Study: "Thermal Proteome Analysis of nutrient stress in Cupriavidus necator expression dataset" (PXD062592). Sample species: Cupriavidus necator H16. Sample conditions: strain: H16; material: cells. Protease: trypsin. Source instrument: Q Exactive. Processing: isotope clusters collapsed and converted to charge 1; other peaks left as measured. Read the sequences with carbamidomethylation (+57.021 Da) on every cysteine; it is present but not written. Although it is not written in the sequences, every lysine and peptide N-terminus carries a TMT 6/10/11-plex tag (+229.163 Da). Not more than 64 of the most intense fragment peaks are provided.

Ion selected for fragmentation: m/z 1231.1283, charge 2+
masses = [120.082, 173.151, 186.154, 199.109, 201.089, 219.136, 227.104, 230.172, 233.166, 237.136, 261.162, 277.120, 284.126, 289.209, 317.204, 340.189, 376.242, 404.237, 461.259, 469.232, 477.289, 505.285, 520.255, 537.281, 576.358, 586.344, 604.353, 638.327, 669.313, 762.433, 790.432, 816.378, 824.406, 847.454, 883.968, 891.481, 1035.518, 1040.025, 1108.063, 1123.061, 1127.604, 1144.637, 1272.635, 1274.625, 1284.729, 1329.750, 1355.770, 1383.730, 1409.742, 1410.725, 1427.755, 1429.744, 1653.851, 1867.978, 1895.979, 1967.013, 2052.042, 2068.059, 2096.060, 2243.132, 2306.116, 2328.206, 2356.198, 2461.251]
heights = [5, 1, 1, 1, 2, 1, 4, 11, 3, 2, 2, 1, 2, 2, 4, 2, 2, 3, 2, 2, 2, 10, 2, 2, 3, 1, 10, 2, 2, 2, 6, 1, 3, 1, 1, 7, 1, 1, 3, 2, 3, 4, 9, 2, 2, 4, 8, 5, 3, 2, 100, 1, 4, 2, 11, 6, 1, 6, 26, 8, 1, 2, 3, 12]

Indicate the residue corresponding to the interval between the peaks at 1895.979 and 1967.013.
The residue mass of alanine (A) is 71.037, which matches the gap of 71.034.

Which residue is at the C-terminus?
Serine, written S.

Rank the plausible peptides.
SSTVWTPRPADPELEAEFLS
Reliability: 99%
Close rivals: none

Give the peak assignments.
219.136 → y(2) +LS
317.204 → b(1) +S
404.237 → b(2) +S
505.285 → b(3) +T
604.353 → b(4) +V
790.432 → b(5) +W
891.481 → b(6) +T
1144.637 → b(8) +PR
1427.755 → b(11) +PAD
1653.851 → b(13) +PE
883.968 → b(14)++ +L
1895.979 → b(15) +E
1967.013 → b(16) +A
2096.060 → b(17) +E
2243.132 → b(18) +F
2356.198 → b(19) +L
586.344 → b(4)-H2O
1127.604 → b(8)-NH3
1409.742 → b(11)-H2O
1410.725 → b(11)-NH3
1040.025 → b(17)-NH3++
289.209 → a(1)
376.242 → a(2)
477.289 → a(3)
576.358 → a(4)
762.433 → a(5)
1867.978 → a(15)
2068.059 → a(17)
2328.206 → a(19)
2461.251 → precursor
199.109 → TP internal
201.089 → EA internal
227.104 → PE internal
233.166 → FL-CO internal
261.162 → FL internal
277.120 → EF internal
284.126 → PAD internal
340.189 → PEL internal
469.232 → PELE internal
537.281 → PRPAD internal
669.313 → PELEAE internal
120.082 → imm. F
230.172 → cleaved tag

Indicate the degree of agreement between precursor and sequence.
+1.8 ppm, based on a calculated m/z of 1231.1261.

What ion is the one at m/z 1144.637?
m/z 1144.637, ion b(8), the first 8 residues (SSTVWTPR), charge 1+.

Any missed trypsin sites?
Missed sites: 0.